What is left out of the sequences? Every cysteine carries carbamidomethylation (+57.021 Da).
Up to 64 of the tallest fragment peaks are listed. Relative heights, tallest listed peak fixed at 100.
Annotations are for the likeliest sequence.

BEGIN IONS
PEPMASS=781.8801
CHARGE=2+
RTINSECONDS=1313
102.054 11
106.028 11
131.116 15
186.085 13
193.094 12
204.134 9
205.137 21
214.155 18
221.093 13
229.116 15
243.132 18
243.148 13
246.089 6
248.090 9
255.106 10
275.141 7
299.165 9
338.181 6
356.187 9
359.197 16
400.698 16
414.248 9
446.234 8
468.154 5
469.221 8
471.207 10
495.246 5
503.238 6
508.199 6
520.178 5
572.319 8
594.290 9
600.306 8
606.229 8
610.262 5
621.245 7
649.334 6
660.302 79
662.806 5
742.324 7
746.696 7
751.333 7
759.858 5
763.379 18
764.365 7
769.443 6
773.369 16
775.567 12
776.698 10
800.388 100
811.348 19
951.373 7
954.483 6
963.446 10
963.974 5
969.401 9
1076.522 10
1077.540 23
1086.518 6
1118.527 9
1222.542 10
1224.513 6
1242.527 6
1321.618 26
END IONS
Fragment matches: 359.197 y3, 446.234 y4, 800.388 y7, 400.698 y7++, 963.446 y8, 1076.522 y9, 1321.618 y12, 299.165 b3, 356.187 b4, 600.306 b6, 763.379 b7, 338.181 b4-H2O, 469.221 b5-H2O, 214.155 a2, 572.319 a6, 773.369 precursor-NH3++, 246.089 internal-GGM, 102.054 imm E
Peptide candidates:
#1 LQGGMLYPQESPSR	probable
Modifications: none; Calculated monoisotopic mass: 1561.7559 Da; Precursor error: -6.5 ppm; Explained intensity: 38%; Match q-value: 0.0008; Source protein: Beta-glucuronidase (GUSB, P08236); Taxon: Homo sapiens; Observed mass: 1561.746 Da

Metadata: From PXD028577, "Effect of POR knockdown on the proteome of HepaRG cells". Sample from Homo sapiens. Recorded for this sample: strain: HepaRG; material: differentiated HepaRG cells. Digestion was done with trypsin. Acquired on 6550 iFunnel Q-TOF LC/MS.